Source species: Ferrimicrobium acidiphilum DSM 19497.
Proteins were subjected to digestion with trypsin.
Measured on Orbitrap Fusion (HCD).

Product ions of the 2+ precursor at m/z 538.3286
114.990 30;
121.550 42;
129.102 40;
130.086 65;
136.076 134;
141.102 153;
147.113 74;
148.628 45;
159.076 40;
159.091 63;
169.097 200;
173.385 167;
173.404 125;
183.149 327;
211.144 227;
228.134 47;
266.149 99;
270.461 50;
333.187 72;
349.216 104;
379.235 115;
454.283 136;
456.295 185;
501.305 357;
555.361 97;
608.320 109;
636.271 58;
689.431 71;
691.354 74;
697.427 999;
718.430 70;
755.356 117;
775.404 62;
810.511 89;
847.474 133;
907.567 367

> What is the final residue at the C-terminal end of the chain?
Lysine, K.

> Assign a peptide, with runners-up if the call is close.
PAPLPVPVTGK 99%

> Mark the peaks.
697.427 (y7) | 907.567 (y9) | 501.305 (y5) | 183.149 (int(PL-CO)) | 211.144 (int(PL)) | 169.097 (b2) | 141.102 (a2) | 454.283 (y9²⁺) | 379.235 (b4) | 349.216 (y7²⁺) | 266.149 (b3) | 810.511 (y8) | 147.113 (y1) | 130.086 (y1-NH3) | 159.076 (int(TG)) | 129.102 (y1-H2O)

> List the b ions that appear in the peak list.
b2, b3 and b4.

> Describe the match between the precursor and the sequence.
The calculated m/z comes out at 538.3291, for an error of -1.0 ppm.

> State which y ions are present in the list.
y1, y5, y7, y8 and y9.